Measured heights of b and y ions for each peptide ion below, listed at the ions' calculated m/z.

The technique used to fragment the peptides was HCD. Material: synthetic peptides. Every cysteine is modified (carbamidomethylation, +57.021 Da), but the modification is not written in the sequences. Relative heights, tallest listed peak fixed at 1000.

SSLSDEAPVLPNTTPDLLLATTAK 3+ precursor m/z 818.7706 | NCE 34
147.113: 321 y1
420.245: 117 y4
604.366: 214 y6
690.294: 168 b7
717.451: 137 y7
728.406: 128 y14^2
830.535: 201 y8
1042.614: 1000 y10
1143.662: 137 y11
1244.710: 132 y12
1455.805: 265 y14

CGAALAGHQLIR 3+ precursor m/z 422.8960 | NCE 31
175.119: 1000 y1
218.059: 565 b2
265.176: 12 y4^2
288.203: 241 y2
289.096: 612 b3
333.706: 615 y5^2
360.134: 109 b4
362.217: 337 y6^2
397.735: 921 y7^2
401.287: 364 y3
433.701: 24 b9^2
454.277: 622 y8^2
473.218: 59 b5
489.796: 448 y9^2
525.314: 456 y10^2
529.346: 710 y4
553.825: 387 y11^2
666.405: 102 y5
723.426: 502 y6
738.335: 20 b8
794.463: 844 y7
907.547: 176 y8
978.584: 22 y9

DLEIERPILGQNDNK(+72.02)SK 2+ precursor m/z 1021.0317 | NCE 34
147.113: 641 y1
229.118: 692 b2
234.145: 597 y2
358.161: 680 b3
434.261: 562 y3
548.304: 674 y4
756.389: 695 b6
962.454: 881 y8
966.525: 738 b8
1079.609: 734 b9
1136.631: 456 b10
1264.690: 252 b11
1285.675: 418 y11
1378.733: 624 b12
1493.759: 1000 b13
1570.818: 289 y13
1607.802: 847 b14

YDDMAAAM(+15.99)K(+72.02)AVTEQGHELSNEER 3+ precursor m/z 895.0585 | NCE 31
175.119: 377 y1
217.106: 10 y3^2
279.098: 197 b2
304.162: 158 y2
394.124: 1000 b3
433.204: 113 y3
507.236: 105 y8^2
525.165: 35 b4
543.218: 71 b9^2
547.247: 51 y4
596.202: 52 b5
599.776: 37 y10^2
634.279: 260 y5
664.297: 91 y11^2
667.239: 92 b6
714.821: 79 y12^2
738.276: 19 b7
743.315: 6 b13^2
747.363: 119 y6
764.355: 120 y13^2
807.345: 22 b14^2
876.406: 219 y7
885.312: 12 b8
899.932: 226 y15^2
973.450: 131 y16^2
1008.968: 107 y17^2
1013.465: 133 y8
1025.448: 48 b18^2
1044.487: 415 y18^2
1070.486: 252 y9
1080.005: 62 y19^2
1145.526: 32 y20^2
1198.545: 109 y10
1203.039: 16 y21^2
1327.587: 110 y11
1428.635: 198 y12
1527.703: 144 y13
1598.740: 127 y14
1807.763: 12 b16

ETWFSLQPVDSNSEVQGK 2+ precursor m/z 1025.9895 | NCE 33
147.113: 94 y1
204.134: 89 y2
231.098: 41 b2
332.193: 151 y3
417.177: 120 b3
431.261: 118 y4
560.304: 56 y5
564.245: 31 b4
647.336: 91 y6
651.277: 25 b5
761.379: 57 y7
764.361: 33 b6
848.411: 214 y8
892.420: 34 b7
963.438: 144 y9
1062.506: 40 y10
1159.559: 1000 y11
1287.618: 57 y12
1400.702: 43 y13
1487.734: 127 y14

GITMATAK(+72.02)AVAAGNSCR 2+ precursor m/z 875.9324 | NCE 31
171.113: 280 b2
175.119: 207 y1
272.160: 1000 b3
403.201: 117 b4
417.698: 27 y8^2
474.238: 267 b5
575.286: 272 b6
588.793: 17 y11^2
593.246: 138 y5
646.323: 241 b7
674.836: 241 y13^2
846.439: 81 b8
917.476: 139 b9
1016.544: 93 b10
1087.582: 26 b11
1105.542: 55 y10
1158.619: 31 b12
1215.640: 74 b13
1348.664: 11 y13
1416.715: 13 b15
1576.746: 6 b16

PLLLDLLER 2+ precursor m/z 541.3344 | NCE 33
175.119: 223 y1
211.144: 709 b2
324.228: 221 b3
530.330: 326 y4
645.357: 350 y5
758.441: 602 y6
871.525: 1000 y7
984.609: 458 y8

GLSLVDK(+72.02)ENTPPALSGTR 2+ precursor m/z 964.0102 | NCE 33
171.113: 68 b2
175.119: 50 y1
258.145: 185 b3
276.167: 17 y2
333.188: 68 y3
371.229: 81 b4
420.220: 195 y4
470.297: 31 b5
533.304: 96 y5
585.324: 20 b6
604.341: 24 y6
701.394: 112 y7
785.440: 20 b7
798.447: 1000 y8
899.495: 188 y9
914.483: 12 b8
1013.537: 321 y10
1129.573: 14 b10
1142.580: 294 y11
1342.696: 166 y12
1457.723: 337 y13
1556.792: 107 y14
1669.875: 6 y15

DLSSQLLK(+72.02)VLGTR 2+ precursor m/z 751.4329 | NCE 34
175.119: 304 y1
229.118: 461 b2
276.167: 94 y2
316.150: 204 b3
333.188: 622 y3
446.272: 453 y4
531.241: 94 b5
545.341: 620 y5
644.325: 102 b6
745.457: 824 y6
757.409: 35 b7
858.541: 1000 y7
957.525: 23 b8
971.625: 984 y8
1056.594: 19 b9
1099.683: 362 y9
1169.678: 53 b10
1186.715: 374 y10
1273.747: 395 y11

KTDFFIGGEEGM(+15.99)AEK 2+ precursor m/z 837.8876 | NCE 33
147.113: 495 y1
230.150: 183 b2
276.155: 121 y2
345.177: 422 b3
347.193: 263 y3
492.245: 232 b4
551.249: 162 y5
639.314: 404 b5
680.292: 115 y6
752.398: 319 b6
809.419: 98 b7
866.356: 251 y8
923.378: 1000 y9
995.483: 99 b9
1036.462: 358 y10
1181.547: 93 b11
1183.530: 338 y11
1330.598: 179 y12
1445.625: 165 y13
1546.673: 207 y14

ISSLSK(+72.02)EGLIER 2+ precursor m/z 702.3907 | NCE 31
175.119: 579 y1
201.123: 292 b2
288.155: 259 b3
304.162: 224 y2
401.239: 56 b4
409.219: 3 b7^2
417.246: 242 y3
458.759: 48 y7^2
502.275: 131 y8^2
530.330: 47 y4
558.817: 95 y9^2
587.351: 636 y5
602.333: 54 y10^2
645.849: 38 y11^2
716.394: 559 y6
817.430: 23 b7
874.452: 5 b8
916.510: 431 y7
987.536: 6 b9
1003.542: 1000 y8
1100.620: 3 b10
1116.626: 184 y9
1203.658: 278 y10
1290.690: 207 y11

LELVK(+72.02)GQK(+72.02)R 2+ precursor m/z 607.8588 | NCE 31
175.119: 307 y1
243.134: 1000 b2
356.218: 470 b3
375.235: 79 y2
380.719: 210 y5^2
430.253: 161 y6^2
455.286: 95 b4
486.795: 88 y7^2
503.294: 73 y3
551.317: 380 y8^2
560.315: 885 y4
655.403: 15 b5
712.424: 11 b6
760.431: 985 y5
840.483: 4 b7
859.500: 450 y6
972.584: 506 y7
1040.599: 3 b8
1101.626: 123 y8

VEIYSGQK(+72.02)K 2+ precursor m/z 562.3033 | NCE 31
147.113: 301 y1
229.118: 1000 b2
310.174: 53 y5^2
342.202: 54 b3
347.229: 208 y2
391.706: 30 y6^2
448.248: 79 y7^2
475.287: 70 y3
512.769: 30 y8^2
532.309: 183 y4
619.341: 472 y5
649.319: 42 b6
777.378: 31 b7
782.404: 542 y6
895.488: 434 y7
1024.531: 82 y8